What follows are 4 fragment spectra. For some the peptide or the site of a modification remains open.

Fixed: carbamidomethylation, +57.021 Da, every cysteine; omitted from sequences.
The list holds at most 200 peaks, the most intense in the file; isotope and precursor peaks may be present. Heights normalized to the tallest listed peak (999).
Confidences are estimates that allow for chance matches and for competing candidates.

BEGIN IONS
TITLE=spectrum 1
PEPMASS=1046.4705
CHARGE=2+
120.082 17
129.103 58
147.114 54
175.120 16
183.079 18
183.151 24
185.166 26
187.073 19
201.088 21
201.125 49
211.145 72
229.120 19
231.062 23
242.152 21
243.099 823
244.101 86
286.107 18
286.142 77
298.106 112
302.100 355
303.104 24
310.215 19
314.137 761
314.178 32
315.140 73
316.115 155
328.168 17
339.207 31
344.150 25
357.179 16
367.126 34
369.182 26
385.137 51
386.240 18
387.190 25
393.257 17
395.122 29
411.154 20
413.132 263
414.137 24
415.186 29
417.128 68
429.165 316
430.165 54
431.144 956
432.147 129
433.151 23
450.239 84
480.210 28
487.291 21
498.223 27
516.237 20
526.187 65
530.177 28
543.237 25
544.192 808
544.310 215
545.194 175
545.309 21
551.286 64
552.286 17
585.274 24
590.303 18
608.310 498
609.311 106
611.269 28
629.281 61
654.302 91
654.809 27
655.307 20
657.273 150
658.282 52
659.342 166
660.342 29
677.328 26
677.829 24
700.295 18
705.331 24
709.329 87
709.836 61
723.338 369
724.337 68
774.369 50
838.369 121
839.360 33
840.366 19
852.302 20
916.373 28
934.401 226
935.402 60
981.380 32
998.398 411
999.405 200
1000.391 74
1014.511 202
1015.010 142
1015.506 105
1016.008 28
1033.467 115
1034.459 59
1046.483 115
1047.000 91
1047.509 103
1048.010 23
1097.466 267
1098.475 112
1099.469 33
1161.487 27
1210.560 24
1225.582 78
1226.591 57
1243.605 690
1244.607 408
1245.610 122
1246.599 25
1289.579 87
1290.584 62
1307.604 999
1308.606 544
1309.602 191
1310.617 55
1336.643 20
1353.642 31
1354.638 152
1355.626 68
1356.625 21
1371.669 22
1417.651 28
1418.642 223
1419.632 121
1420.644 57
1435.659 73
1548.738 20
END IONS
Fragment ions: no assignments
Hits: unknown

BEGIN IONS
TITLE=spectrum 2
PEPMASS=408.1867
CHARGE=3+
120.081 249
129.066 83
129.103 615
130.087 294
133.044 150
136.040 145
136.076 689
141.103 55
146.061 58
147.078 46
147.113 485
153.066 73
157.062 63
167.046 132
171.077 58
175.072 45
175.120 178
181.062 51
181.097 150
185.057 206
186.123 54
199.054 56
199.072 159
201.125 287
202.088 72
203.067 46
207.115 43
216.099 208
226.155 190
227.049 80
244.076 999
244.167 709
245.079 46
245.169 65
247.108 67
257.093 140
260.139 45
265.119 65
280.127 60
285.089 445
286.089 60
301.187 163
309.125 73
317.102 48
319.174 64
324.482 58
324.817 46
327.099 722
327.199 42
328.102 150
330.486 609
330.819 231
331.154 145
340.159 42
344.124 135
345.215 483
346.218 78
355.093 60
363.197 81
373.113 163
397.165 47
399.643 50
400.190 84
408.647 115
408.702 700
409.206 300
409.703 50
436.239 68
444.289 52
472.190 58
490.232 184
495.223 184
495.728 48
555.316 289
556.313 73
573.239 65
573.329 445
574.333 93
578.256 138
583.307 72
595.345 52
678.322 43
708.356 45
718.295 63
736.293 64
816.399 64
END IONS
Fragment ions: no assignments
Hits: none found

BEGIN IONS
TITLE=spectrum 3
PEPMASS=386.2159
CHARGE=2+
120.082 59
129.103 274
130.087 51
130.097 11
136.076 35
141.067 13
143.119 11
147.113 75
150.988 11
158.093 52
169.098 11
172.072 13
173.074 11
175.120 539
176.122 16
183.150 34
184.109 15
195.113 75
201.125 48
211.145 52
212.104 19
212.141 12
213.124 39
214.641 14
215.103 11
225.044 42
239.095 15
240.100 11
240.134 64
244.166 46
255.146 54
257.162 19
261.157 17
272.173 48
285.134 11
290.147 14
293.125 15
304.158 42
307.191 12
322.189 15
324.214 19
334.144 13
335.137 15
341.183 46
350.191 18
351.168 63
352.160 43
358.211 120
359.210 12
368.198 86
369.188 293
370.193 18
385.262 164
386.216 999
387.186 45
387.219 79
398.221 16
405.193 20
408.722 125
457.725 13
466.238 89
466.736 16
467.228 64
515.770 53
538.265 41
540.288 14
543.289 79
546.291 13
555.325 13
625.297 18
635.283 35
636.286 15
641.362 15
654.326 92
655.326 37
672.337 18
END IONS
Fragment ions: no assignments
Hits: not identified

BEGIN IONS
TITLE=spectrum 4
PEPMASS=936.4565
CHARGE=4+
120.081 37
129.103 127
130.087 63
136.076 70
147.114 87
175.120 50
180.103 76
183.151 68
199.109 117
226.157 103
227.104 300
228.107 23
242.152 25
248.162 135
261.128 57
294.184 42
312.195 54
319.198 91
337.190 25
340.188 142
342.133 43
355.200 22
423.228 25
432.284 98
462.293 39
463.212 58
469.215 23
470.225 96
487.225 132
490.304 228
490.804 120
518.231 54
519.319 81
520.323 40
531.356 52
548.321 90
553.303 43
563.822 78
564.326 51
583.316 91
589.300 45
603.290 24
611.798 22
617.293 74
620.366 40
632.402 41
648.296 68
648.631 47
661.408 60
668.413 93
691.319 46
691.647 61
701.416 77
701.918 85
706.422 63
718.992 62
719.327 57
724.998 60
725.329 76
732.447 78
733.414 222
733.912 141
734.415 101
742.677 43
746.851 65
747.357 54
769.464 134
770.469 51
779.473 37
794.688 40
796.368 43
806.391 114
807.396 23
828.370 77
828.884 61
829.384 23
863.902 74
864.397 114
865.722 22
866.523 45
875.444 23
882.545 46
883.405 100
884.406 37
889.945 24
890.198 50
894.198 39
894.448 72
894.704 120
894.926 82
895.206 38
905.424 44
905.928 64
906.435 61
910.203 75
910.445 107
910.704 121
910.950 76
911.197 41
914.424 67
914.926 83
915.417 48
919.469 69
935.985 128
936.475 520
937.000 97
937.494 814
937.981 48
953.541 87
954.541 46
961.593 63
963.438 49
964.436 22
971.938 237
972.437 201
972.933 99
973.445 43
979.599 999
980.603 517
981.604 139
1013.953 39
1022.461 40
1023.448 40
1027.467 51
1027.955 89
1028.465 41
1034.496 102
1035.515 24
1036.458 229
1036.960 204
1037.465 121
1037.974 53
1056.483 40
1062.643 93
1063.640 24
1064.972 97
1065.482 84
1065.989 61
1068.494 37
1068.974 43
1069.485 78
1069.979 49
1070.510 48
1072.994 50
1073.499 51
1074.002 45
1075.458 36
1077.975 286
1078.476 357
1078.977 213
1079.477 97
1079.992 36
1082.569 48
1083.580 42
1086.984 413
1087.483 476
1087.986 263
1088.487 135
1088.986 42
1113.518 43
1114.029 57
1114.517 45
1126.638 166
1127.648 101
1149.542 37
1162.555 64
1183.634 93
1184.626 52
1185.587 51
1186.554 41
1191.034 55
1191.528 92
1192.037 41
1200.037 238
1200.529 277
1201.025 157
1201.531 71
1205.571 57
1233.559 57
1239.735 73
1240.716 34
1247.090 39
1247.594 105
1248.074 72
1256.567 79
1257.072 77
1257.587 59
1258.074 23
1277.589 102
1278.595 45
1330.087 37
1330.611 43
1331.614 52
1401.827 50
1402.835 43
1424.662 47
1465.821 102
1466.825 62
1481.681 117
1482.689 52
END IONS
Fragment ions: no assignments
Hits: unknown

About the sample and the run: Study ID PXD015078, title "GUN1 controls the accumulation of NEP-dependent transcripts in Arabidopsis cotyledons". The sample originates from Arabidopsis thaliana. Digestion: trypsin. Spectrometer: Q Exactive.